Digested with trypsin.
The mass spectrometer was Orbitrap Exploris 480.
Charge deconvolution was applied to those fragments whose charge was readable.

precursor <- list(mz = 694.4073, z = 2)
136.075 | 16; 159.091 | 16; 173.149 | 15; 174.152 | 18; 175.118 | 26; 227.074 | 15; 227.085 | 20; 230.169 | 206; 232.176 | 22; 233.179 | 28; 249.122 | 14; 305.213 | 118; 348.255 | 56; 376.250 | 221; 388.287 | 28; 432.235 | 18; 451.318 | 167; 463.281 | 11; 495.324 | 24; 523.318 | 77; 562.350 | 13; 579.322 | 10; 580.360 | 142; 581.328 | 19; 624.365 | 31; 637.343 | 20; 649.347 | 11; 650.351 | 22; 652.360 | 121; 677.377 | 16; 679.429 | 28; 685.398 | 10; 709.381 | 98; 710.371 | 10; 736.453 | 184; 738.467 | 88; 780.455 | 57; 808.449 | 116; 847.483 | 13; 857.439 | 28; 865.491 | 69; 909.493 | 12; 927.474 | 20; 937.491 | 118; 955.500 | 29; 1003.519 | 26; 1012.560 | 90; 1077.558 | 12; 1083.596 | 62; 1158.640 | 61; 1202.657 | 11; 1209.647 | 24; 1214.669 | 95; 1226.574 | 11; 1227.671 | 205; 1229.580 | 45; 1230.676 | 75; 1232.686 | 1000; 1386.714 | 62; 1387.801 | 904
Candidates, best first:
* [+304.2071]-AFEGVEK[+304.2071], very strong
Modifications: a TMTpro tag on the N-terminus and a TMTpro tag on K7 | Calculated monoisotopic mass: 1386.8004 Da | Error: -0.3 ppm | Intensity explained: 52% | Backbone bonds with an ion: 6 of 6 | Neutral mass: 1386.800 Da | Order not shown by the fragments: none
What each peak is:
* 1387.801 = prec
* 376.250 = b1
* 736.453 = y4
* 451.318 = y1
* 580.360 = y2
* 652.360 = b3
* 305.213 = cleaved tag
* 937.491 = b6
* 808.449 = b5
* 709.381 = b4
* 1012.560 = y6
* 523.318 = b2
* 865.491 = y5
* 780.455 = a5
* 348.255 = a1
* 624.365 = a3
* 679.429 = y3
* 495.324 = a2
* 847.483 = y5-H2O
* 562.350 = y2-H2O
* 909.493 = a6
* 685.398 = prec-H2O^2